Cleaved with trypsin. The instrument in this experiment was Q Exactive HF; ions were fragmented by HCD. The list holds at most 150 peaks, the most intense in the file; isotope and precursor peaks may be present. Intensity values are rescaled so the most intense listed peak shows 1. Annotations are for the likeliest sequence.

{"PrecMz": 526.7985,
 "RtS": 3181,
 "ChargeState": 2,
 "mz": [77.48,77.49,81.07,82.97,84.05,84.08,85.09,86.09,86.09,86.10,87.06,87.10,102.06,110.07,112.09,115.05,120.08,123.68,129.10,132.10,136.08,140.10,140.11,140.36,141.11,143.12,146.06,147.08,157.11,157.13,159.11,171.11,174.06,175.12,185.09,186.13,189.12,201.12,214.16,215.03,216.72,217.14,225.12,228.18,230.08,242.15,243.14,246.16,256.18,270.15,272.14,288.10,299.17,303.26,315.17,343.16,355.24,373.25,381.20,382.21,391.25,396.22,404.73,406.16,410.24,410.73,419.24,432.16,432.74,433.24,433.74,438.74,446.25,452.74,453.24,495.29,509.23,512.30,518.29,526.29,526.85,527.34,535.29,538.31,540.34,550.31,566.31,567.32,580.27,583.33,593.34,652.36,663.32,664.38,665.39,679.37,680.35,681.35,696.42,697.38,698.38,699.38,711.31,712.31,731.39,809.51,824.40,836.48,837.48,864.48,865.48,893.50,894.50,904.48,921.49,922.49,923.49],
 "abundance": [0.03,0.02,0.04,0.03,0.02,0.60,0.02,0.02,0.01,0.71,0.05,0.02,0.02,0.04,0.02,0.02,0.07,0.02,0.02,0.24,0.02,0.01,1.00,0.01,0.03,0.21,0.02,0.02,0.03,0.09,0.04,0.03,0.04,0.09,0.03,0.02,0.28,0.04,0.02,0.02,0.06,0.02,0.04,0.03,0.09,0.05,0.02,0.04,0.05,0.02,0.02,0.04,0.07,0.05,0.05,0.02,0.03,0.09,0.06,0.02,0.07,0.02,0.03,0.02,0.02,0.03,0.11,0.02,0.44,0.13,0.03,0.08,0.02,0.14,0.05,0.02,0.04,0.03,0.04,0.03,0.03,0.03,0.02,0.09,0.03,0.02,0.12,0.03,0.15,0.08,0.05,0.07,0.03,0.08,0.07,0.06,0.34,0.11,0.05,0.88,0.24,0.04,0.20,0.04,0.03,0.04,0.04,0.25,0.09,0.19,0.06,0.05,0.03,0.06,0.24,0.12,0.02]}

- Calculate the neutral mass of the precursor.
  Result 1051.582 Da; calc: (m/z − 1.00728) × 2.

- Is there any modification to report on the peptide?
  Yes, report propionylation on K6.

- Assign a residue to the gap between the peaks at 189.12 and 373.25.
  Observed 184.13, residue mass 184.12, matched to lysine (K) with propionylation.

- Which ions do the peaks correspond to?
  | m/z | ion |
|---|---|
| 86.10 | imm. L/I |
| 87.06 | imm. N |
| 87.10 | imm. L/I iso1 |
| 112.09 | imm. R-NH3 |
| 120.08 | imm. F |
| 132.10 | y1 |
| 136.08 | imm. Y |
| 171.11 | y2-H2O |
| 189.12 | y2 |
| 228.18 | a2 |
| 256.18 | b2 |
| 355.24 | y3-H2O |
| 373.25 | y3 |
| 391.25 | a3 |
| 419.24 | b3 |
| 432.74 | b6^2+ |
| 433.24 | b6^2+ iso1 |
| 433.74 | b6^2+ iso2 |
| 452.74 | b7-NH3^2+ |
| 453.24 | b7-NH3^2+ iso1 |
| 518.29 | precursor-NH3^2+ |
| 538.31 | a4 |
| 566.31 | b4 |
| 567.32 | b4 iso1 |
| 652.36 | a5 |
| 663.32 | b5-NH3 |
| 680.35 | b5 |
| 681.35 | b5 iso1 |
| 836.48 | a6 |
| 837.48 | a6 iso1 |
| 864.48 | b6 |
| 865.48 | b6 iso1 |
| 893.50 | a7 |
| 894.50 | a7 iso1 |
| 904.48 | b7-NH3 |
| 921.49 | b7 |

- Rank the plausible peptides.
  RVYFNK[+56.0262]GL - very likely

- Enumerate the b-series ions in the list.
  b2, b3, b4, b5, b6 and b7.